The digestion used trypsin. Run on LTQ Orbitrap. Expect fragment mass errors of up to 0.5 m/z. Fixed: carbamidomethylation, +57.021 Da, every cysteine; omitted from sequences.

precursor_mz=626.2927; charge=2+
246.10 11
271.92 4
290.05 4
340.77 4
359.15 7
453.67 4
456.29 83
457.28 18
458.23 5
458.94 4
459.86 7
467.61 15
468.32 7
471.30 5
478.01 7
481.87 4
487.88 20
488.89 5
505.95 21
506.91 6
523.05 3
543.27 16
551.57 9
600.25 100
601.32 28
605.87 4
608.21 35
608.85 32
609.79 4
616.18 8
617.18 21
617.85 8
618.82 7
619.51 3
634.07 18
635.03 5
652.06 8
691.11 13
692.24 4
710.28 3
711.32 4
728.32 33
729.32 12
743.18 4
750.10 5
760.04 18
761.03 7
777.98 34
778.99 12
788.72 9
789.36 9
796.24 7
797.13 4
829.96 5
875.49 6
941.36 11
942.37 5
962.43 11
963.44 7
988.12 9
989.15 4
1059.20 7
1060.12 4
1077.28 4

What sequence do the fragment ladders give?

The neutral mass of the precursor (m/z 626.2927, 2+) is 1250.571 Da.

y ladder from the C-terminus, baseline water + proton = 19.018:
y2 246.10: +227.08 = a gap that fits A + R, or K/Q + V, or L/I + N (order open)
y3 359.15: +113.05 = L/I
y4 456.29: +97.14 = P
y5 543.27: +86.98 = S
y6 600.25: +56.98 = G
y7 728.32: +128.07 = K/Q
y8 875.49: +147.17 = F
y9 962.43: +86.94 = S
Interval from the last y ion to the full peptide (MH+): 289.15 = a gap that fits C(+57.02) + E (order open)

b ladder, starting at 1.007 for a proton, read from the N-terminus:
b2 290.05: +289.04 = a gap that fits C(+57.02) + E (order open)
b(n) 652.06: +362.01 = a gap, left open
b(n) 796.24: +144.18 = a gap that fits G + S (order open)
b(n) 1077.28: +281.04 = a gap, left open
Step from the last b ion to MH+ less water: 156.29 = R

From b 1077.28, y 246.10 and the neutral mass: 70.79 = A

Sequence with mass gaps: [289.04]SF(K/Q)GSPLAR. Any L could be I.

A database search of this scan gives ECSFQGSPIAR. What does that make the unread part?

- EC(cam): calculated 289.073, observed 289.04
Calculated mass 1250.571 Da; observed 1250.571 Da.

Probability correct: 99%
Peak identities: 246.10 [y2], 271.92 [b2-H2O], 290.05 [b2], 359.15 [y3], 456.29 [y4], 457.28 [y4 M+1], 543.27 [y5], 600.25 [y6], 601.32 [y6 M+1], 617.18 [prec-H2O++], 652.06 [b5], 691.11 [b6-H2O], 710.28 [y7-H2O], 711.32 [y7-NH3], 728.32 [y7], 729.32 [y7 M+1], 796.24 [b7], 797.13 [b7 M+1], 875.49 [y8], 962.43 [y9], 963.44 [y9 M+1], 1077.28 [b10]